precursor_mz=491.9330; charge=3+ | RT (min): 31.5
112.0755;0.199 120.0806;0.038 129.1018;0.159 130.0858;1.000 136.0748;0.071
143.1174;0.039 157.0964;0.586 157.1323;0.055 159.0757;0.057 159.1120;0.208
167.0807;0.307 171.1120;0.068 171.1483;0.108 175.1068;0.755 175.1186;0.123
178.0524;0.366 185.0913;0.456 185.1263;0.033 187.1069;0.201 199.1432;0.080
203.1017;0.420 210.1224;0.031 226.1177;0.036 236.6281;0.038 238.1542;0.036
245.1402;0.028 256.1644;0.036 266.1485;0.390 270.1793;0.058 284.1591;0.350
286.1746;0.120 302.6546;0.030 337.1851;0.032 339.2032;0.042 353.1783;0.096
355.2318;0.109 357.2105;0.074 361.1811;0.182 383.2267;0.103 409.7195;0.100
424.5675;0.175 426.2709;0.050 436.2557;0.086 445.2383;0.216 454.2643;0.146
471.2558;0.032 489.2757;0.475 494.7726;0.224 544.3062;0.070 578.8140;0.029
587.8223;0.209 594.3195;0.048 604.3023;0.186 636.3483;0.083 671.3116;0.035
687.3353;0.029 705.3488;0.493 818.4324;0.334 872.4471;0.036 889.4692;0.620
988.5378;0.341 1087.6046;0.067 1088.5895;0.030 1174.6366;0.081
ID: TTPSVVAITDKGER
Match confidence: 99%
Mods: none
Calculated mass: 1472.7835 Da
Mass error: -4.3 ppm
Cleavages seen: 11 of 13
Protein: Chaperone protein DnaK (dnaK, A0A0K2GDF1)
Position in protein: 35-48
Protein's organism: Nitrospira moscoviensis
Observed mass: 1472.777 Da
Order not shown by the fragments: G12-E13
Annotated peaks:
112.0755;0.199[?] 120.0806;0.038[?] 129.1018;0.159[?] 130.0858;1.000[?] 136.0748;0.071[?]
143.1174;0.039[int VA-CO] 157.0964;0.586[?] 157.1323;0.055[int AI-CO] 159.0757;0.057[?] 159.1120;0.208[int SV-CO]
167.0807;0.307[?] 171.1120;0.068[int VA] 171.1483;0.108[int VV-CO] 175.1068;0.755[a2] 175.1186;0.123[y1]
178.0524;0.366[?] 185.0913;0.456[b2-H2O] 185.1263;0.033[int AI] 187.1069;0.201[int SV] 199.1432;0.080[int VV]
203.1017;0.420[b2] 210.1224;0.031[?] 226.1177;0.036[?] 236.6281;0.038[y4-NH3++] 238.1542;0.036[?]
245.1402;0.028[y4++] 256.1644;0.036[?] 266.1485;0.390[int PSV-H2O] 270.1793;0.058[int VVA] 284.1591;0.350[int PSV]
286.1746;0.120[int SVV] 302.6546;0.030[y5++] 337.1851;0.032[?] 339.2032;0.042[?] 353.1783;0.096[y6++]
355.2318;0.109[?] 357.2105;0.074[int SVVA] 361.1811;0.182[y3] 383.2267;0.103[int PSVV] 409.7195;0.100[y7++]
424.5675;0.175[y12+++] 426.2709;0.050[?] 436.2557;0.086[?] 445.2383;0.216[y8++] 454.2643;0.146[int PSVVA]
471.2558;0.032[?] 489.2757;0.475[y4] 494.7726;0.224[y9++] 544.3062;0.070[y10++] 578.8140;0.029[y11-H2O++]
587.8223;0.209[y11++] 594.3195;0.048[?] 604.3023;0.186[y5] 636.3483;0.083[y12++] 671.3116;0.035[?]
687.3353;0.029[y6-H2O] 705.3488;0.493[y6] 818.4324;0.334[y7] 872.4471;0.036[y8-NH3] 889.4692;0.620[y8]
988.5378;0.341[y9] 1087.6046;0.067[y10] 1088.5895;0.030[?] 1174.6366;0.081[y11]

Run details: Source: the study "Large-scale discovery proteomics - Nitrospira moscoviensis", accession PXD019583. Derived from Nitrospira moscoviensis. Sample conditions: run type: fraction series; strain: M-1; genome: NZ_CP011801.1; material: cells; medium: NOB mineral salts medium with nitrite; setting: membrane bioreactor, steady state; extract: soluble protein fraction, high pH reversed-phase fractionated; fraction: high pH fraction 3. The proteins were cleaved with trypsin. Mass spectrometer used: Q Exactive.